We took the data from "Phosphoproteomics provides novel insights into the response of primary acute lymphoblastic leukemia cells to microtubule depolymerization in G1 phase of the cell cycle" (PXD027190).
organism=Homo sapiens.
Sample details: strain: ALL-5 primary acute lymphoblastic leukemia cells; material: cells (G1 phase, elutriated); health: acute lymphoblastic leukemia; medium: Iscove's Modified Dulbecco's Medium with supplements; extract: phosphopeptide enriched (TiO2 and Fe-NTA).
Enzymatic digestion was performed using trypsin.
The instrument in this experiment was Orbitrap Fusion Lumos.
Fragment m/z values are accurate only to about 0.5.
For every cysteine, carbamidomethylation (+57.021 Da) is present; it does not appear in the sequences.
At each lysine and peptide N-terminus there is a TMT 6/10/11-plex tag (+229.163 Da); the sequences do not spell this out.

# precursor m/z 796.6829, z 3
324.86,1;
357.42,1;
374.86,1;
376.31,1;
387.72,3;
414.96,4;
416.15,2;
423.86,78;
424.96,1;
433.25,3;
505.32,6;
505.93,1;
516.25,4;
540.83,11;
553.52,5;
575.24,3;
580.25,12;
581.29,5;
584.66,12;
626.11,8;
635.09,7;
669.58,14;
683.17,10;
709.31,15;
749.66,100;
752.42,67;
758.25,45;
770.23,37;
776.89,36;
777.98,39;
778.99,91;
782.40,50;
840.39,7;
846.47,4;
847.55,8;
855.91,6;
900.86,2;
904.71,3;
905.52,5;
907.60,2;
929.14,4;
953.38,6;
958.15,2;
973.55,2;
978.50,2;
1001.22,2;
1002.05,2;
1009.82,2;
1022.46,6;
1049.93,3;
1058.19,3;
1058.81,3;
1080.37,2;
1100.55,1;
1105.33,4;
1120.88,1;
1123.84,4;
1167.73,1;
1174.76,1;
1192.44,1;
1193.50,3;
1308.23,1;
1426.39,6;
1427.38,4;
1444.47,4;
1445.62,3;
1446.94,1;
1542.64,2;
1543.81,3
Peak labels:
433.25: y_4
580.25: y_5
709.31: y_6
953.38: y_8
1542.64: y_13
846.47: b_5
423.86: b_5++
1080.37: b_7
540.83: b_7++
584.66: b_8++
635.09: b_9++
840.39: b_12++
978.50: b_14++
1022.46: y_9-H3PO4
1444.47: y_13-H3PO4
516.25: b_2-NH3
626.11: b_9-H2O++
669.58: b_10-H3PO4++
855.91: b_13-H3PO4++
1058.81: b_17-H3PO4++
581.29: y_5 iso1
1445.62: y_13-H3PO4 iso1
1543.81: y_13 iso1
Rank 1: RFPTDYASTS[+79.9663]EDEFGSNR
Chance of being right: 75%
Also possible: RFPTDYAS[+79.9663]TSEDEFGSNR [15%]; RFPTDYAST[+79.9663]SEDEFGSNR [5%]
Protein's organism: Homo sapiens